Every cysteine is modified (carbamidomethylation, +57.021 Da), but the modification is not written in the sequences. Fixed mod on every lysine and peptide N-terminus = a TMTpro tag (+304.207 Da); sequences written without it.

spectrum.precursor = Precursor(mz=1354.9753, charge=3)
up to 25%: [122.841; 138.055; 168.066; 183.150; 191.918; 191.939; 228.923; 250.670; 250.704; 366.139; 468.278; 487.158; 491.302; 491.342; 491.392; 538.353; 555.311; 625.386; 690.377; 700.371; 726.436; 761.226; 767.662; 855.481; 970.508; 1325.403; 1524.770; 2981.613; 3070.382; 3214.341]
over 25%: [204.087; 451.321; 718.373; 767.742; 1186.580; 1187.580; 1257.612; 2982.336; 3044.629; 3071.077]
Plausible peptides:
#1 YSYPPLVDDDFQT(ph)PLCENGPIASEDETSSK: fairly confident
Modifications: phosphorylation on T13; Calculated monoisotopic mass: 4061.8626 Da; Backbone bonds with an ion: 12 of 29; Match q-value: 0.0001; Residues the ladder does not order: P4-N18, G19-I21, S23-E24
Fragment ions:
| m/z | ion |
|---|---|
| 718.373 | b3 |
| 1257.612 | y9 |
| 1187.580 | y8+i |
| 1186.580 | y8 |
| 451.321 | y1 |
| 555.311 | b2 |
| 726.436 | y4 |
| 625.386 | y3 |
| 538.353 | y2 |
| 468.278 | b1 |
| 855.481 | y5 |
| 700.371 | b3-H2O |
| 970.508 | y6 |
| 1524.770 | y12 |
| 690.377 | a3 |

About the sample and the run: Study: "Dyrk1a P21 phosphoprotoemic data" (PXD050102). This one is from Mus musculus. Conditions of this sample: material: whole brain; time: postnatal day 21; extract: phosphopeptide immunoaffinity enrichment. Proteolysis was carried out with trypsin. Fragmentation was carried out by HCD, with Orbitrap Fusion as the instrument.